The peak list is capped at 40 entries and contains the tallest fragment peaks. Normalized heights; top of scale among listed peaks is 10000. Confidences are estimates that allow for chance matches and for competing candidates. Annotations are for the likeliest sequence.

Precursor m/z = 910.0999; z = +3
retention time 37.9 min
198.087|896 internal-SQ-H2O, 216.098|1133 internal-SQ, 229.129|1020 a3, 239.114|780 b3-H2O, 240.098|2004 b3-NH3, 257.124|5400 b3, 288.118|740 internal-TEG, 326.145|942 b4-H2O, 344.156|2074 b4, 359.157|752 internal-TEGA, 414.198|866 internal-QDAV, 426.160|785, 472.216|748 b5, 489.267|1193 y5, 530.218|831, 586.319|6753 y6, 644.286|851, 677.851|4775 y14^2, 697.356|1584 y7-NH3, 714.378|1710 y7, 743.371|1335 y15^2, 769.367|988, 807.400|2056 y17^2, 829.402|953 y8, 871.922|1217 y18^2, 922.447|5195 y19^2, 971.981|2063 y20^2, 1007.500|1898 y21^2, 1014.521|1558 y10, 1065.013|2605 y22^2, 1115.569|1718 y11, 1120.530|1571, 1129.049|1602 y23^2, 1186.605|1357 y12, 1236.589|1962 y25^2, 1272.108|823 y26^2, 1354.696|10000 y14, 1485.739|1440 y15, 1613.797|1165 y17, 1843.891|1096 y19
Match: NAASQQDAVTEGAMPAATGKDQPPSTGK - 99%
Calculated monoisotopic mass: 2727.2770 Da
Share of listed intensity explained: 94%
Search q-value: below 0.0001
Protein: Myb-binding protein 1A (Mybbp1a, Q7TPV4)
Location: 1195-1222
Taxon: Mus musculus
Measured neutral mass: 2727.278 Da
Stretches of unproven order: N1-A2, G12-A13, P15-A16, G19-K20, P24-K28

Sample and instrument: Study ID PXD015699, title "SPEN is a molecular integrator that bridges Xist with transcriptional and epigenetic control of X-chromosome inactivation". The sample under study is from Mus musculus. Sample details: material: nuclear extract; extract: GFP-trap immunoprecipitate. Digestion protease: trypsin. The peptide ions were fragmented by HCD; the mass spectrometer was Q Exactive HF-X.